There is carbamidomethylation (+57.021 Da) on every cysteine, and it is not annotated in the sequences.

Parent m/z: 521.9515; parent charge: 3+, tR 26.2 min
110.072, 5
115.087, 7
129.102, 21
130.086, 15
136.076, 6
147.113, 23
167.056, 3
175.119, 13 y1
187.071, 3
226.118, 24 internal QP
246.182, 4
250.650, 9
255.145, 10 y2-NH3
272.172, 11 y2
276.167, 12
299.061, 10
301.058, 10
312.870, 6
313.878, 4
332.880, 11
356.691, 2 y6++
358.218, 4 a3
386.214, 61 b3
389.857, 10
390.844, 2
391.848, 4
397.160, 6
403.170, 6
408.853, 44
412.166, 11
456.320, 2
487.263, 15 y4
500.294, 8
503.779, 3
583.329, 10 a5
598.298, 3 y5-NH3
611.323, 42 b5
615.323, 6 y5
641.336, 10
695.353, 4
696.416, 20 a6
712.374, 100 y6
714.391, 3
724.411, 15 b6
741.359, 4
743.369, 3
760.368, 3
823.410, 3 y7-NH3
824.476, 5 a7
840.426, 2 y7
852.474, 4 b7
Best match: RTQPQLQPQSQPR
Conf.: 99%
Modifications: none; Error: +3.2 ppm; Protein match: Uncharacterized protein At1g08160 (At1g08160, Q8VZ13); Precursor neutral mass: 1562.833 Da; Stretches of unproven order: R1-Q3, P4-Q5, S10-Q11

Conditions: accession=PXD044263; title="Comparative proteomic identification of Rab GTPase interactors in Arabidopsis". The origin of the sample is Arabidopsis thaliana. Recorded for this sample: strain: Col-0; material: roots; treatment: naphthyl acetic acid; dose: 5 µM; time: 3 days after treatment (17 days growth); medium: 0.3x Murashige and Skoog, 1% sucrose, liquid; extract: anti-GFP co-immunoprecipitation of crosslinked microsomes. The proteins had been digested by trypsin. Instrument | Q Exactive.